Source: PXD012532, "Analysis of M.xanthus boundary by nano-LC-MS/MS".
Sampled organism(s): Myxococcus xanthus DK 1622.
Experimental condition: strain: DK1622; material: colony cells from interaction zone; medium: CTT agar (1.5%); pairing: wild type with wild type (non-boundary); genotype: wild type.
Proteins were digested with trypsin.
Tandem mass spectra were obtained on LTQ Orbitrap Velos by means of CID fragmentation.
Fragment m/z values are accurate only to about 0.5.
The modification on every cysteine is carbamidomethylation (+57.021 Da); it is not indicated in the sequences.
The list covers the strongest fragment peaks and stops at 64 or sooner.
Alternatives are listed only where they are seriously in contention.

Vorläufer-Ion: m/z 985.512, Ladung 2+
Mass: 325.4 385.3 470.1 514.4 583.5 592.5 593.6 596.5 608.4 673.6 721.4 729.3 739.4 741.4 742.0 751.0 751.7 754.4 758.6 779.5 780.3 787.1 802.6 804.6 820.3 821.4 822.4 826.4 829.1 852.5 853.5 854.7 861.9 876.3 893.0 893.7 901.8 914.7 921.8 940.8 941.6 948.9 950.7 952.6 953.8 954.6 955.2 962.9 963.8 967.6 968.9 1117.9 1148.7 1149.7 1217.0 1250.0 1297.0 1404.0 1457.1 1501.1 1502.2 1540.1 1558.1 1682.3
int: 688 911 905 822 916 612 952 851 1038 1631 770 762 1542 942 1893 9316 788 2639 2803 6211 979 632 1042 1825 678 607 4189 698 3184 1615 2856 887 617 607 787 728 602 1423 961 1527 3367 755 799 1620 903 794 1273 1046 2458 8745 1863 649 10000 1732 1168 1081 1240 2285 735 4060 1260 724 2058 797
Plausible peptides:
  LAEVGPPGTPVVVYCAAGGR (confidence 99%)
Molecular formula: C87H140N24O26S; Cleavages seen: 10 of 19; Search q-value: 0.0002; Source protein: Rhodanese domain protein (MXAN_0199, Q1DFU2); Protein positions: 49-68; Neutral mass: 1969.009 Da
Labelled peaks: 385.3 = a4, 470.1 = b5, 721.4 = b8, 742.0 = y15-H2O++, 751.0 = y15++, 754.4 = y7, 779.5 = y16++, 804.6 = b9-H2O, 822.4 = b9, 829.1 = y17++, 853.5 = y8, 854.7 = y8 isotope, 893.7 = y18++, 901.8 = b10-H2O, 952.6 = y9, 953.8 = y9 isotope, 1117.9 = b12, 1148.7 = y11, 1149.7 = y11 isotope, 1217.0 = b13, 1404.0 = y14, 1501.1 = y15, 1502.2 = y15 isotope, 1558.1 = y16